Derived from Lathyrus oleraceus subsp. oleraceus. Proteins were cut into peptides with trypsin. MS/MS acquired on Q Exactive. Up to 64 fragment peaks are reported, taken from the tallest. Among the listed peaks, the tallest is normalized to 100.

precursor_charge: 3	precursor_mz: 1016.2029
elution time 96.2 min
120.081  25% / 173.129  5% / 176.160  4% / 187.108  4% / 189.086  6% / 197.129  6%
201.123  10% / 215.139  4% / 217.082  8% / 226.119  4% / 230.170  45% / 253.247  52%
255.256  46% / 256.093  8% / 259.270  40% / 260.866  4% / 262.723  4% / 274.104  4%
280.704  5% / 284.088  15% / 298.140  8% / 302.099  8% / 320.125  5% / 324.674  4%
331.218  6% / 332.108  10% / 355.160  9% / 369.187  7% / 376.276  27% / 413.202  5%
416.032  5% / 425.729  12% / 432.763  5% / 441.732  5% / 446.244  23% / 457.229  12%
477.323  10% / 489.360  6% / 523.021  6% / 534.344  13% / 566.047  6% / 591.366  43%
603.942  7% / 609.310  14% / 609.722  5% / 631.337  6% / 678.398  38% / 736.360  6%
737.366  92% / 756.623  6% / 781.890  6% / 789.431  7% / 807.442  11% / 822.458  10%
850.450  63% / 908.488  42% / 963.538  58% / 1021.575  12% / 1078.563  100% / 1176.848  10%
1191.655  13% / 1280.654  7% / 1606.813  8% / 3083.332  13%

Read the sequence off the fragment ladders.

The neutral mass calculated from the precursor m/z 1016.2029 and charge 3+ is 3045.587 Da.

Starting from water plus a proton (19.018), the y series reads from the C-terminus:
y1 376.276: +357.258 = K(+229.16)
y2 477.323: +101.047 = T
y3 534.344: +57.021 = G
y4 591.366: +57.022 = G
y5 678.398: +87.032 = S
y6 807.442: +129.044 = E
y7 908.488: +101.046 = T
y8 1021.575: +113.087 = L/I
MH+ exceeds the last y ion by 2025.02, corresponding to an unassigned stretch

Stepping through the b ions from the N-terminus, beginning from a proton (1.007):
b1 331.218: +330.211 = T with the terminal +229.16
b2 446.244: +115.026 = D
b3 609.310: +163.066 = Y
b4 737.366: +128.056 = Q
b5 850.450: +113.084 = L/I
b6 963.538: +113.088 = L/I
b7 1078.563: +115.025 = D
b8 1191.655: +113.092 = L/I

Joining the ladders at b 1191.655 and y 1021.575: 834.37 = an unassigned stretch

Putting the steps together: [TMT6plex]-TDYQLLDL[834.37 Da]LTESGGTK[TMT6plex]. This is not a full sequence. L = Leu or Ile.

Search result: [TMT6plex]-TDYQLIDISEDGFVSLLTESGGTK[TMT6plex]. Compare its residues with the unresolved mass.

The gap of 834.37 is SEDGFVSL, calculated 834.376.
The whole peptide comes to 3045.580 Da, against 3045.587 measured.

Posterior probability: 99%
Annotated peaks:
1078.563  b7
737.366  b4
850.450  b5
963.538  b6
230.170  intact tag
591.366  y4
908.488  y7
678.398  y5
376.276  y1
120.081  F immonium
446.244  b2
284.088  int EDG-H2O
609.310  b3
1191.655  b8
534.344  y3
1021.575  y8
807.442  y6
477.323  y2
201.123  int IS
332.108  int SED
822.458  a5
302.099  int EDG
256.093  int ESG-H2O
217.082  int SE
789.431  y6-H2O
189.086  int SE-CO
331.218  b1
197.129  int LT-H2O
320.125  int DGF
173.129  int IS-CO
187.108  int VS
274.104  int ESG
215.139  int LT